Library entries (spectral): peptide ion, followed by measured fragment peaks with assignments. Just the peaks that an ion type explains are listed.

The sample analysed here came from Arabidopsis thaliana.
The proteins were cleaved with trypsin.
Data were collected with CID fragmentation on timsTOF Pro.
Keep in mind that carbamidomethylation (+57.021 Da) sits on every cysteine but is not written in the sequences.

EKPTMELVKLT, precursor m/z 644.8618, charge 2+
mz 361.252 abund 3 (y3)
mz 516.301 abund 14 (y9^2)
mz 585.345 abund 5 (b10^2)
mz 635.864 abund 9 (parent-H2O^2)
mz 636.369 abund 13 (parent-H2O^2+i)
mz 829.426 abund 7 (b7)
mz 833.490 abund 3 (y7)
mz 928.493 abund 6 (b8)
mz 934.539 abund 4 (y8)
mz 1031.590 abund 23 (y9)
mz 1288.726 abund 100 (parent)
Est. probability: 99%